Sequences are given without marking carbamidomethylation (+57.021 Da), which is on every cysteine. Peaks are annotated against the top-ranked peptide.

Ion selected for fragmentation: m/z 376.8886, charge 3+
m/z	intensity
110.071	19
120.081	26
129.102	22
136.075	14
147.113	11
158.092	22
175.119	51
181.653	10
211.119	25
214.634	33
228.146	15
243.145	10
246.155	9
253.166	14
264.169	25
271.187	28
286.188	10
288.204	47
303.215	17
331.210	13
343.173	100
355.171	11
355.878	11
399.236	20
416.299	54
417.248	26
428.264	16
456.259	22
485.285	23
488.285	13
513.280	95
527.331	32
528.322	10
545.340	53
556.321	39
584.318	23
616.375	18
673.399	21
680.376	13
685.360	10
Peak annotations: y1 = 147.113, y2 = 303.215, y3 = 416.299, y4 = 545.340, y5 = 616.375, y6 = 673.399, b2 = 228.146, b3 = 343.173, b4 = 456.259, b5 = 513.280, b6 = 584.318, y1-18 = 129.102, y2-17 = 286.188, y4-18 = 527.331, y4-17 = 528.322, y4-18^2 = 264.169, b2-17 = 211.119, a4 = 428.264, a5 = 485.285, a6 = 556.321, internal ELR = 399.236
Best match: ARDLGAELRK
Probability: 99%
Modified residues: none
Monoisotopic mass: 1127.6411 Da
Matched intensity: 63%
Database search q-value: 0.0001
Protein: Glycine--tRNA ligase (glyQS, P9WFV7)
Residues: 385-394
Precursor neutral mass: 1127.644 Da
Stretches of unproven order: A1-R2

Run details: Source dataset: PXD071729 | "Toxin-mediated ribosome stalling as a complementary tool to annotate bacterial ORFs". The origin of the sample is Mycobacterium tuberculosis H37Rv. The sample was digested using trypsin. Source instrument: Orbitrap Eclipse.